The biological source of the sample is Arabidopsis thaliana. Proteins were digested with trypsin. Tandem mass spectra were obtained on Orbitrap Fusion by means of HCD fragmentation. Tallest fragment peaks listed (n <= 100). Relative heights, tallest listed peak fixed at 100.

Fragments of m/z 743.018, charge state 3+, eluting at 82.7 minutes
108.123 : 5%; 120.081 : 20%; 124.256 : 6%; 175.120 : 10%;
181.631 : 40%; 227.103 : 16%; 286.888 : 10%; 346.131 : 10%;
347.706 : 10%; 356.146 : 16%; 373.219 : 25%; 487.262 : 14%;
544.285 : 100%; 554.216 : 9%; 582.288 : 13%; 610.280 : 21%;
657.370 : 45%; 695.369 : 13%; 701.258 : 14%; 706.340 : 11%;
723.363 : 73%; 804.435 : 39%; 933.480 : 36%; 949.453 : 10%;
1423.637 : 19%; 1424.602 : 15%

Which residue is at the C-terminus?
Arginine, i.e. R.

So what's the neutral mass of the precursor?
From (m/z − 1.00728) × 3 we get 2226.032 Da.

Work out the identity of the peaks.
120.08 -> Imm-F, 175.12 -> y1, 227.10 -> internal-PE, 356.15 -> internal-PEE, 373.22 -> y3, 487.26 -> y4, 544.29 -> y5, 610.28 -> b5, 657.37 -> y6, 695.37 -> a6, 706.34 -> b6-NH3, 723.36 -> b6, 804.44 -> y7, 933.48 -> y8, 949.45 -> b8, 1423.64 -> b12

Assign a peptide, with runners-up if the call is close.
MNNHLLPEESEEFLGNPTR (0.99)

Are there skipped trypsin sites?
No missed sites.